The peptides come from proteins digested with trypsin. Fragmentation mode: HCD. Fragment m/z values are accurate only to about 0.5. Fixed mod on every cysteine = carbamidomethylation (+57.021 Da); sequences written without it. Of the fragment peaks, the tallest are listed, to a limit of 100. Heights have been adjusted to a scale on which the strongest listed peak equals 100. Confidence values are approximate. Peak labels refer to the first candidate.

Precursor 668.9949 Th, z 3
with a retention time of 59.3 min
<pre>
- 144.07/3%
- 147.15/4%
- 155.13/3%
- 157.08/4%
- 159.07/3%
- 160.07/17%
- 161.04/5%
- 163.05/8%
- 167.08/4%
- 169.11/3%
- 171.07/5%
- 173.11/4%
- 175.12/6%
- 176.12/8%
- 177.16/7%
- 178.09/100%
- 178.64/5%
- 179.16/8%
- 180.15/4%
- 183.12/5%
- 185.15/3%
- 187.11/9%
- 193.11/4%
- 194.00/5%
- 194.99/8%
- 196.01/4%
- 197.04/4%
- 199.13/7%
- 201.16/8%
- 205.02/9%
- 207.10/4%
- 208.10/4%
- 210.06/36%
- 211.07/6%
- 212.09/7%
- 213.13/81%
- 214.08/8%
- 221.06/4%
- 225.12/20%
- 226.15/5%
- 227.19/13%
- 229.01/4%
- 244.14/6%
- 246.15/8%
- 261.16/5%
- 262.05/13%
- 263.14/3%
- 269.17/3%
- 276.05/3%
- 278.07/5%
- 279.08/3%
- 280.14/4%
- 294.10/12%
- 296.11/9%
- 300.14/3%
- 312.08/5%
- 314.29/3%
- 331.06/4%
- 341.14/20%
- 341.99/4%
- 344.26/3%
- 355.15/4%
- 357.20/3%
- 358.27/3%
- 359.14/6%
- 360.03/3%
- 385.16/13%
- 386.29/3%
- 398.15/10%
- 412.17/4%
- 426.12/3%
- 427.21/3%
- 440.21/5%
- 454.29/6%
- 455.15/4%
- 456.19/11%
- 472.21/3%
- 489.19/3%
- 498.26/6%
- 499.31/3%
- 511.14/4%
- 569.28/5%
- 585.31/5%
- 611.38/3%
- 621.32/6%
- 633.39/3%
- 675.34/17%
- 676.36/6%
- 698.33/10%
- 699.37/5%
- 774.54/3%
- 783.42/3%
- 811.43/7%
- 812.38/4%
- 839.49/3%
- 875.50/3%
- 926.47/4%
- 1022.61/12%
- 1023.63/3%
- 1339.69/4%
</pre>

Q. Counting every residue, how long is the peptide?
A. Peptide length = 18 residues.

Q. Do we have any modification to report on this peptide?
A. No, none.

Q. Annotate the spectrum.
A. {"y2 +PP": 213.13, "y4 +NL": 440.21, "b2 +SH": 225.12, "b3 +C": 385.16, "b4 +I": 498.26, "b6 +AE": 698.33, "b7 +I": 811.43, "b8 +D": 926.47, "b10^2 +KD": 585.31, "b12 +AV": 1339.69, "y2-H2O": 194.99, "b2-H2O": 207.10, "a3": 357.20, "b3+i": 386.29, "b6+i": 699.37, "b7+i": 812.38}

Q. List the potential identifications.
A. {"SHCIAEIDKDAVPENLPP": "secure"}

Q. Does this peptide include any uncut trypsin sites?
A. Cleavage did not occur after K9; the total is 1.

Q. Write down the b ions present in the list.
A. b2, b3, b4, b6, b7, b8, b10 and b12.